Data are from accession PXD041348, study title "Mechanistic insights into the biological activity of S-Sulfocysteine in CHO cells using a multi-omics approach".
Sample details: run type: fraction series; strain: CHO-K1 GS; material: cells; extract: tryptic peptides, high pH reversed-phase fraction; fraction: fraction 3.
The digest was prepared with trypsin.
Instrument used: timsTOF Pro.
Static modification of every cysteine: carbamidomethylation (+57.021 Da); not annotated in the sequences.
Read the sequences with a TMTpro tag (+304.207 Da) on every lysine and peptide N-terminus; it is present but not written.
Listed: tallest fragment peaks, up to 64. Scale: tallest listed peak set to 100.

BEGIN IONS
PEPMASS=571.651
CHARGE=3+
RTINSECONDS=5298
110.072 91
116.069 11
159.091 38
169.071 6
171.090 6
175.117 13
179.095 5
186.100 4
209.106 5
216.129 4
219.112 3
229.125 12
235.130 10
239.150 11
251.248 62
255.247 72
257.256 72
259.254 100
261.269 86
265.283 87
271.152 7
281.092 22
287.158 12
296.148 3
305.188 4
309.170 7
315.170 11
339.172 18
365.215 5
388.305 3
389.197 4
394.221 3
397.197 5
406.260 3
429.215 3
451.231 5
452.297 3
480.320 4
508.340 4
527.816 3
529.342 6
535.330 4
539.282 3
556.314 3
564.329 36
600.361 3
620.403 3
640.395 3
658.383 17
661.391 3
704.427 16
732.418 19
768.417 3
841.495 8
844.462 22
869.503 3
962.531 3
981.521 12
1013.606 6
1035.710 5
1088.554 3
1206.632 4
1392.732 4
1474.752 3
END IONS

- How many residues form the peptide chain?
  It has 12 residues.

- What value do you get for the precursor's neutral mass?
  1711.931 Da, where the mass equals 3 times (m/z − 1.00728).

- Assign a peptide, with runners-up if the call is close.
  TTGPAHWELLQR (firm)

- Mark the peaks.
  110.072: imm(H), 159.091: imm(W), 175.117: y1, 406.260: b1, 529.342: y4, 564.329: b3, 658.383: y5, 704.427: a5, 732.418: b5, 844.462: y6, 981.521: y7, 1206.632: y10

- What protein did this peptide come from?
  Omega-amidase NIT2 (Nit2, A0A9J7GYQ6), residues 202 to 213.

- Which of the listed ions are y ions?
  y1, y4, y5, y6, y7 and y10.